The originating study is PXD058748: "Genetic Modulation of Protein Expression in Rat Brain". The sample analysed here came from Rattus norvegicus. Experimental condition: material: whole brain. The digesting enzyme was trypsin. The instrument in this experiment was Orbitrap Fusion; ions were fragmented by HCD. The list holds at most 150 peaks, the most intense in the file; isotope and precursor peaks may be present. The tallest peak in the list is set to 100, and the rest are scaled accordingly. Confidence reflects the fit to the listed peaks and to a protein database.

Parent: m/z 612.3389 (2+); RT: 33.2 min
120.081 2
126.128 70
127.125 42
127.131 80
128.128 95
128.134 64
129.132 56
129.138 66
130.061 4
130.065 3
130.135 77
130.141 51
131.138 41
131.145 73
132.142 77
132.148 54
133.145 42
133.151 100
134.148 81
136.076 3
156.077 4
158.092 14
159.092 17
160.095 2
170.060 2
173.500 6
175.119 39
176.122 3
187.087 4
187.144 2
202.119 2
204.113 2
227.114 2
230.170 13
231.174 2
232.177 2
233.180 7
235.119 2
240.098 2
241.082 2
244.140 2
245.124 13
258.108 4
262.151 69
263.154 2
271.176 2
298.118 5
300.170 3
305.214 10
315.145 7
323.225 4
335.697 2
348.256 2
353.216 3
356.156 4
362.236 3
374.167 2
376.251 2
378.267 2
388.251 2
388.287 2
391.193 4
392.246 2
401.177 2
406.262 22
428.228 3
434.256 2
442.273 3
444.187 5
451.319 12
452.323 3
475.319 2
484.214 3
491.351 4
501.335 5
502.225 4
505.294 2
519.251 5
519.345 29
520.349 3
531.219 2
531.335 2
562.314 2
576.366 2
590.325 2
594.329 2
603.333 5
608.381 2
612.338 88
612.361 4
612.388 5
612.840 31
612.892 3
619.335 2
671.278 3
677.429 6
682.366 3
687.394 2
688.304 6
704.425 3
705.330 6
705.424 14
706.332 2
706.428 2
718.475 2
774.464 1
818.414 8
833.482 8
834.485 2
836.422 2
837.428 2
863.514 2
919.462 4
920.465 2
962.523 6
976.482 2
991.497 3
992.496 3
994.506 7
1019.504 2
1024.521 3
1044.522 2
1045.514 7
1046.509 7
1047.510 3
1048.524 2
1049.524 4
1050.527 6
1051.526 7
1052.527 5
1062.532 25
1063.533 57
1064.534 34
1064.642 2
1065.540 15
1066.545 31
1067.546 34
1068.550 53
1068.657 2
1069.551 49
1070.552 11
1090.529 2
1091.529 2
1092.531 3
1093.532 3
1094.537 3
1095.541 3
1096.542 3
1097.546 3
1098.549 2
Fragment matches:
mz,ion
175.119,y1
262.151,y2
391.193,y3
519.251,y4
705.330,y5
818.414,y6
406.262,b1
519.345,b2
705.424,b3
833.482,b4
962.523,b5
158.092,y1-NH3
244.140,y2-H2O
245.124,y2-NH3
374.167,y3-NH3
502.225,y4-NH3
688.304,y5-NH3
501.335,b2-H2O
378.267,a1
491.351,a2
677.429,a3
603.333,parent-H2O 2+
612.338,parent 2+
428.228,internal IWQ
444.187,internal WQE
531.219,internal WQES
159.092,immonium W
305.214,cleaved tag
126.128,reporter ion
127.125,reporter ion
127.131,reporter ion
128.128,reporter ion
128.134,reporter ion
129.132,reporter ion
129.138,reporter ion
130.135,reporter ion
130.141,reporter ion
131.138,reporter ion
131.145,reporter ion
132.142,reporter ion
132.148,reporter ion
133.145,reporter ion
133.151,reporter ion
134.148,reporter ion
160.095,immonium W 13C
176.122,y1 13C
263.154,y2 13C
520.349,b2 13C
612.840,parent 2+ 13C
706.332,y5 13C
706.428,b3 13C
834.485,b4 13C
Candidate sequences:
#1 (+304.21)-TIWQESR	99%
Error: +0.1 ppm
Bond coverage: 6 of 6
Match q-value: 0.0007
Protein match: 1-phosphatidylinositol 4,5-bisphosphate phosphodiesterase delta-1 (Plcd1, P10688)
Taxon: Rattus norvegicus
Observed mass: 1222.663 Da